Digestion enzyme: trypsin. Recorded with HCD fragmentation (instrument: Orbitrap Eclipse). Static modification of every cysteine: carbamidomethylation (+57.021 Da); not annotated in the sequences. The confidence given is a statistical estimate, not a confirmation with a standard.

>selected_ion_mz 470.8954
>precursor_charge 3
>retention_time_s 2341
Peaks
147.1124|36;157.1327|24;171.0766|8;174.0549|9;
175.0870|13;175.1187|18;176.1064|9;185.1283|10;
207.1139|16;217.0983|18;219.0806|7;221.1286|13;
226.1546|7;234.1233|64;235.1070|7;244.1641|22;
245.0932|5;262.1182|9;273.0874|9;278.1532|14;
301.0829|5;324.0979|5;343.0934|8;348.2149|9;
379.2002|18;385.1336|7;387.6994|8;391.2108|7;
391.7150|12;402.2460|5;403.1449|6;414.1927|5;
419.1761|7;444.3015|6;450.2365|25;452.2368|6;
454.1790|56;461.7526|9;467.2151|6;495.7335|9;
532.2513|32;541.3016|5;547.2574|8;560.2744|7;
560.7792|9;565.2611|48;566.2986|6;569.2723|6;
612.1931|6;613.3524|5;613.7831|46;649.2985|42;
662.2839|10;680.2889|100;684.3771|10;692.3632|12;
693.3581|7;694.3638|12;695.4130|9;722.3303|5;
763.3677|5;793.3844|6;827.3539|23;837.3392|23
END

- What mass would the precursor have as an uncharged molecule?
  1409.664 Da, which is the difference m/z − 1.00728 multiplied by 3.

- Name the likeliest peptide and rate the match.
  {"LAYCQSEDLRR": "99%"}

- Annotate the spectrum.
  [(157.1327, "a2+"), (175.1187, "y1+"), (185.1283, "b2+"), (379.2002, "y6-H2O++"), (444.3015, "y3+"), (452.2368, "y7++"), (532.2513, "y8++"), (613.7831, "y9++"), (649.2985, "y10++")]
Probably co-isolated: NFDDATMK, 2+, precursor 471.20. Ions: y1+ 147.1124, b2+ 262.1182, y2+ 278.1532, y4+ 450.2365, y5+ 565.2611, y6+ 680.2889, y7+ 827.3539